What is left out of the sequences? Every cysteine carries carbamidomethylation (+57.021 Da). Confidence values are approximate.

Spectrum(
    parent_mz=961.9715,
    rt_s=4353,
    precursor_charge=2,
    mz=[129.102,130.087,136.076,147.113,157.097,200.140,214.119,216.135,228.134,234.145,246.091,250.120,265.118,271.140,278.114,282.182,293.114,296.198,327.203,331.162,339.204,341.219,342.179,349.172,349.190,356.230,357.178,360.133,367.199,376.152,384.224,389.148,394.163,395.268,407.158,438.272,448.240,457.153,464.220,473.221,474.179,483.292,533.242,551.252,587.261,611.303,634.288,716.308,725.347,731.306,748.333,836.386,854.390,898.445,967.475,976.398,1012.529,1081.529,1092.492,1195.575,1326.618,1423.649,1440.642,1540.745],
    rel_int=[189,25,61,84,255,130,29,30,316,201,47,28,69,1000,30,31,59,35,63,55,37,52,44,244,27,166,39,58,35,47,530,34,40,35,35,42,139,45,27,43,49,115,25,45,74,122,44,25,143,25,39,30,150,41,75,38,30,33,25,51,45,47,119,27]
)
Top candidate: [Carbamyl]-LNLVNMNNIENYVDSK (prob. 99%)
Modified residues: carbamylation on the N-terminus | Chemical formula: C81H131N23O29S | Error: +4.2 ppm | Explained intensity: 80% | Cleavages seen: 12 of 15 | Protein match: Fibroleukin (FGL2, Q14314) | Taxon: Homo sapiens
Matched peaks: 271.140 (b2), 384.224 (b3), 228.134 (internal NL), 157.097 (b1), 349.172 (y3), 234.145 (y2), 129.102 (a1), 356.230 (a3), 854.390 (y7), 725.347 (y6), 448.240 (y4), 200.140 (internal NL-CO), 611.303 (y5), 1440.642 (y12), 483.292 (b4), 147.113 (y1), 967.475 (y8), 327.203 (internal NLV), 136.076 (Imm-Y), 360.133 (internal NMN), 331.162 (y3-H2O), 474.179 (internal NMNN), 246.091 (internal NM), 342.179 (internal NNI), 473.221 (internal MNNI), 357.178 (internal NIE), 367.199 (b3-NH3), 407.158 (internal ENY), 389.148 (internal ENY-H2O), 216.135 (y2-H2O), 278.114 (internal NY), 836.386 (y7-H2O), 214.119 (internal VN), 250.120 (internal NY-CO), 130.087 (y1-NH3)
Looks chimeric with: YETLCNELSFLSDAMK (2+), giving 293.114 (b2), 349.190 (y3), 394.163 (b3), 464.220 (y4), 551.252 (y5)

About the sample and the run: Taxonomy: Homo sapiens. Sample conditions: clinical group: histologically normal; time: adult; material: monocytes; extract: basic reversed-phase peptide fractionation; method: basic reversed-phase fractionation, LTQ Orbitrap Elite; fraction: 24. Protease: trypsin. Tandem mass spectra were obtained by HCD.